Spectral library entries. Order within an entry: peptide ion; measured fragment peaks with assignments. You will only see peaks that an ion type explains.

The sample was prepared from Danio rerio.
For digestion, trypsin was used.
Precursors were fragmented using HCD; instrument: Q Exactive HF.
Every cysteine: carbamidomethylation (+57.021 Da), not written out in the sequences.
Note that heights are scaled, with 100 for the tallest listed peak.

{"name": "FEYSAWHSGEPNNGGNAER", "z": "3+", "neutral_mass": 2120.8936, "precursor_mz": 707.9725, "mz": [120.081,249.124,277.119,928.429,923.398,1201.508,603.288,464.717,669.795,136.076,175.120,1194.470,717.335,1115.502,110.072,1114.496,914.902,546.260,411.167,831.376,814.350], "rel": [100.00,76.51,49.76,41.94,30.30,28.64,26.73,24.66,20.94,20.48,19.60,18.73,17.70,17.25,15.27,15.03,14.79,14.62,11.72,11.61,9.39], "assignment": ["imm. F","a2","b2","y9","y17 2+","y12","y6","y9 2+","y13 2+","imm. Y","y1","b10","y7","y11 iso1","imm. H","y11","y17-NH3 2+","y5","int(HSGE)","y8","y8-NH3"]}
ID confidence: 0.99

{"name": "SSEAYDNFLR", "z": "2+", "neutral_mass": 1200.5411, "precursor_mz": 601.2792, "mz": [120.081,827.404,136.076,898.444,175.120,664.343,549.311,175.072,286.103,1027.489,147.077,288.204,157.062,304.115], "rel": [100.00,35.86,34.11,32.54,29.64,22.94,18.97,18.18,17.79,17.54,17.21,14.27,12.93,9.10], "assignment": ["imm. F","y6","imm. Y","y7","y1","y5","y4","b2","b3-H2O","y8","a2","y2","b2-H2O","b3"]}
ID confidence: 0.99

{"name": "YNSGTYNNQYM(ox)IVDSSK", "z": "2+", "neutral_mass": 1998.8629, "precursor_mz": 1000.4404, "mz": [136.076,436.204,278.115,321.178,1314.604,958.451,535.274,1200.576,648.357,795.399,1477.664,234.146,243.109,365.142], "rel": [100.00,79.25,57.86,54.49,50.15,46.46,40.28,37.89,35.96,34.57,32.45,30.32,23.13,21.55], "assignment": ["imm. Y","y4","b2","y3","y11","y8","y5","y10","y6","y7","y12","y2","int(NQ)","b3"]}
ID confidence: 0.99

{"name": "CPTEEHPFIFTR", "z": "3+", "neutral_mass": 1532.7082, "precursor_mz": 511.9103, "mz": [780.443,110.072,120.081,536.319,390.725,133.043,683.388,638.824,175.120,423.237,217.135,245.128,687.341,506.244,505.906,917.501,267.109,458.567,736.265,249.098,754.283], "rel": [100.00,71.19,61.62,54.74,50.98,45.87,45.68,38.92,27.59,26.90,21.00,15.32,14.70,14.49,12.32,12.02,11.66,11.65,10.47,8.38,7.75], "assignment": ["y6","imm. H","imm. F","y4","y6 2+","a1","y5","y10 2+","y1","y3","int(PF-CO)","int(PF)","y11 2+","precursor-H2O 3+ iso1","precursor-H2O 3+","y7","int(EH)","y11 3+","b6-H2O","int(EH-H2O)","b6"]}
ID confidence: 0.99